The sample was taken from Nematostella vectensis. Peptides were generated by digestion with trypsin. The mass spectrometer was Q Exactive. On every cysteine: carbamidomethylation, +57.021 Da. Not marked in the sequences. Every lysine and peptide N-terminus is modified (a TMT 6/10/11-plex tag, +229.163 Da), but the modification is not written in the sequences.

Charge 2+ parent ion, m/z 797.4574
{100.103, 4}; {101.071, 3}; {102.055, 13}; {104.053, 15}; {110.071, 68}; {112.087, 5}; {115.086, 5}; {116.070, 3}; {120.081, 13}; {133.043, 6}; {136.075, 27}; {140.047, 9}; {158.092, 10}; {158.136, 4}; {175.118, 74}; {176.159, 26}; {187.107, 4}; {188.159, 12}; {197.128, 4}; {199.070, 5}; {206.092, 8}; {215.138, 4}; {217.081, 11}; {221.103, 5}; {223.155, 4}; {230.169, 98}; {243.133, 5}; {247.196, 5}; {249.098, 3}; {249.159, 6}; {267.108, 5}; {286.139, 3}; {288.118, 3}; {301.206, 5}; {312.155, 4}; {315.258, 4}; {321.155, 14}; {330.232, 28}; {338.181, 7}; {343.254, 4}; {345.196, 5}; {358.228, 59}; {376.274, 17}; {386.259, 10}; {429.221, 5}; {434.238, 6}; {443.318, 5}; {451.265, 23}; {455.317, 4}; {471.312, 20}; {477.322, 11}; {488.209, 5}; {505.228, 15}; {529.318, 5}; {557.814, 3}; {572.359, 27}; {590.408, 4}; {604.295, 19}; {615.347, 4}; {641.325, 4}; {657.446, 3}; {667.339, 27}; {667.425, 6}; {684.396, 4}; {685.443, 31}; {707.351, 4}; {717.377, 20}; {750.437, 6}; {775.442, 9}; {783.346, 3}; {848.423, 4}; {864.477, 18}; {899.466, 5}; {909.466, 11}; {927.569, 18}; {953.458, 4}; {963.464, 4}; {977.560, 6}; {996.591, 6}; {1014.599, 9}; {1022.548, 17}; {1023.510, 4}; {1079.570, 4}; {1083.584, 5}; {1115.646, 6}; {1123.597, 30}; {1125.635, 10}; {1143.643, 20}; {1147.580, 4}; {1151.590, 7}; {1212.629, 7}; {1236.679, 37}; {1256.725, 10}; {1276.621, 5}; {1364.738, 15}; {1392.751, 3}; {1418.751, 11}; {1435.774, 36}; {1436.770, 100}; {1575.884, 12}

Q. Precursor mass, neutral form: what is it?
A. It comes to 1592.900 Da, via (m/z − 1.00728) × 2.

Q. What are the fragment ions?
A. {"175.118": "y_1 +R", "338.181": "y_2 +Y", "451.265": "y_3 +L", "667.339": "y_5 +SE", "909.466": "y_7 +LE", "1022.548": "y_8 +L", "1123.597": "y_9 +T", "1236.679": "y_10 +L", "358.228": "b_1 +Q", "471.312": "b_2 +L", "572.359": "b_3 +T", "685.443": "b_4 +L", "927.569": "b_6 +LE", "1014.599": "b_7 +S", "1143.643": "b_8 +E", "1256.725": "b_9 +L", "158.092": "y_1-17", "321.155": "y_2-17", "434.238": "y_3-17", "667.425": "b_4-18", "996.591": "b_7-18", "1125.635": "b_8-18", "330.232": "a_1", "443.318": "a_2", "657.446": "a_4", "1115.646": "a_8", "197.128": "internal LT-18", "199.070": "internal ES-18", "215.138": "internal LT", "217.081": "internal ES", "243.133": "internal LE", "101.071": "immonium Q", "102.055": "immonium E", "112.087": "immonium R-17", "136.075": "immonium Y", "230.169": "cleaved tag"}

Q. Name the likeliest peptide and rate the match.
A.
* QLTLLESELYR - confident